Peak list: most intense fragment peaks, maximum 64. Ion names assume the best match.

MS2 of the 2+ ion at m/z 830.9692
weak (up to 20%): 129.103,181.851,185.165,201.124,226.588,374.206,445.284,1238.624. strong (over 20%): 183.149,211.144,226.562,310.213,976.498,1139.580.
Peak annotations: 129.103 [y1-H2O], 185.165 [a2], 310.213 [b3], 374.206 [internal YPI], 976.498 [y9], 1139.580 [y10], 1238.624 [y11]
Matches:
  IVPIVYPIGQEASFK - fairly high, 85%
  IPVIVYPIGQEASFK - very low, 5%
Two adjacent residues could be the other way round.
Calculated mass: 1659.9236 Da
Mass error: +0.2 ppm
Cleavages seen: 4 of 14
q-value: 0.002
Observed mass: 1659.924 Da
Order taken from the database: I1-P3, P7-K15

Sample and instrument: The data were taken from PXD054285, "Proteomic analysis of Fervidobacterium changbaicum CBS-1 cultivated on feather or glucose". Source species: Fervidobacterium changbaicum. Protease for the digest: trypsin. Spectrometer: Orbitrap Exploris 480.